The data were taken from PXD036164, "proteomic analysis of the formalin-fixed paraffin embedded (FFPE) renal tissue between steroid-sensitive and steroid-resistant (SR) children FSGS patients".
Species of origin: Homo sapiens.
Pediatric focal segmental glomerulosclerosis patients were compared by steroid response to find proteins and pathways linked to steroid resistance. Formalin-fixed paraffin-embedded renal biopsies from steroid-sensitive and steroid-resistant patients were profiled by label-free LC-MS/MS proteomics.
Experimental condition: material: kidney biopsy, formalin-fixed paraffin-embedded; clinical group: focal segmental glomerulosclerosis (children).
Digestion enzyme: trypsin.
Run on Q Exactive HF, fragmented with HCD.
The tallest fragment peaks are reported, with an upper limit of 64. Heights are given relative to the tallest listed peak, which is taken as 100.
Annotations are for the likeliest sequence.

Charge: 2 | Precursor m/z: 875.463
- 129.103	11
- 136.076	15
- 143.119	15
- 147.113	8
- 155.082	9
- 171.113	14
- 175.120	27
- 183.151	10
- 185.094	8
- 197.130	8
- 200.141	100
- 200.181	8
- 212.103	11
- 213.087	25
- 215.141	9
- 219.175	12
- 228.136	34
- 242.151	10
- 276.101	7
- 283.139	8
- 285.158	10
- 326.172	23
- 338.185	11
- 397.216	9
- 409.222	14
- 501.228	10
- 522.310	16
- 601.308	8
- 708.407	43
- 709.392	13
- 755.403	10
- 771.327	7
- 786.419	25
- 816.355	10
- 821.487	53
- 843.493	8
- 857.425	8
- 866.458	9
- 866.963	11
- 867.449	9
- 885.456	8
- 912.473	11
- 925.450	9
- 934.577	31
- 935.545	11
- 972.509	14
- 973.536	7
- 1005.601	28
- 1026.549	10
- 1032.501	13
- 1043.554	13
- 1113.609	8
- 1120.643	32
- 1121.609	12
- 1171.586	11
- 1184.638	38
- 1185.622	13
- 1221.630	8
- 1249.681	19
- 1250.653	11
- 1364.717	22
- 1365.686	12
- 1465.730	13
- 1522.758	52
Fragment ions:
mz,ion
175.120,y_1
338.185,y_2
409.222,y_3
522.310,y_4
708.407,y_6
821.487,y_7
934.577,y_8
1005.601,y_9
1120.643,y_10
1249.681,y_11
1364.717,y_12
1465.730,y_13
1522.758,y_14
228.136,b_2
285.158,b_3
501.228,b_5
816.355,b_8
200.141,a_2
866.458,precursor-H2O 2+
866.963,precursor-NH3 2+
143.119,int(LG-CO)
171.113,int(LG)
136.076,imm Y
Suggested sequence: [Carbamidomethyl]-GLGTDEDAIISVLAYR (confidence 65%) or something else (confidence 35%)